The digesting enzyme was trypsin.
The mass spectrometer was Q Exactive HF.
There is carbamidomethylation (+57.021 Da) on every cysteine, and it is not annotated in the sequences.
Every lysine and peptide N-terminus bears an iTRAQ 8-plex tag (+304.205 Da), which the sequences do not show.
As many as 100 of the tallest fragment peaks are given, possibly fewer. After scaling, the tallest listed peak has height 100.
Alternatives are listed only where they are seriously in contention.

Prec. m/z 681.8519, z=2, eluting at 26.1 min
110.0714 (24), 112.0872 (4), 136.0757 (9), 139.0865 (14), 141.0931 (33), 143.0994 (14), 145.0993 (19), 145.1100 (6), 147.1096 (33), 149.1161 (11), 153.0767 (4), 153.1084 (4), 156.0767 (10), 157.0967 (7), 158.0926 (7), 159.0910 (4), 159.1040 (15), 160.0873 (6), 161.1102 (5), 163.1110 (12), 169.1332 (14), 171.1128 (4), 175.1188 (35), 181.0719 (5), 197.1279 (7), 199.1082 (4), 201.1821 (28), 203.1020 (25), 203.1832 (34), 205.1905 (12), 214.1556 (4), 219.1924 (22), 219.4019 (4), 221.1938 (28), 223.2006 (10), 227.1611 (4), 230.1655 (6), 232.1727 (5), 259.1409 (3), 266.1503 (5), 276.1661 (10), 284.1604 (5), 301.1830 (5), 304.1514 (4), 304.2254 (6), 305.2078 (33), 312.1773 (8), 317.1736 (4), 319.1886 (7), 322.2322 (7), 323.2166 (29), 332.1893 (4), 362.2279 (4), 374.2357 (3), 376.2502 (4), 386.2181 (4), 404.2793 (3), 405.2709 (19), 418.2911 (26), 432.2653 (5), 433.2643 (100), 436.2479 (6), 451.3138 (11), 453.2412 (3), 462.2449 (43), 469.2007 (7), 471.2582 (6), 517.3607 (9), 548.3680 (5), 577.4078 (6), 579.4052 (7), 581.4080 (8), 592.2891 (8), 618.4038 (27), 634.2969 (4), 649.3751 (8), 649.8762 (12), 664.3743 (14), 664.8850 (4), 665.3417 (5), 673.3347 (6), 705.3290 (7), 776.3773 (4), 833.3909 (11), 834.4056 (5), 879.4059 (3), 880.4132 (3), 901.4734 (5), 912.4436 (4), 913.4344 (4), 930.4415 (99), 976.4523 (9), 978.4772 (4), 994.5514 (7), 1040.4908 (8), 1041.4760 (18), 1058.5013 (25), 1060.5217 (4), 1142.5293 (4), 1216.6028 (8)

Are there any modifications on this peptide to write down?
Negative.

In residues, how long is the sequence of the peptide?
10 residues long.

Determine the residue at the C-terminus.
Arginine [R].

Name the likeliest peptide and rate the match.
{"QPGAAGDWTR": "near certain"}

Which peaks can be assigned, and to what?
  112.09 Imm-R-NH3
  158.09 y1-NH3
  159.09 Imm-W
  175.12 y1
  259.14 y2-NH3
  276.17 y2
  405.27 a1
  433.26 b1
  462.24 y3
  469.20 internal PGAAGD
  634.30 y5
  673.33 precursor-NH3++
  705.33 y6
  776.38 y7
  833.39 y8
  901.47 b7
  912.44 y9-H2O
  930.44 y9

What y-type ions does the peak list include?
y1, y2, y3, y5, y6, y7, y8 and y9.

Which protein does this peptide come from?
Chitinase (C7M84_014271, A0A423STZ3), residues 316 to 325 (other genes whose proteins hold it: 6).

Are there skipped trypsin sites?
None present.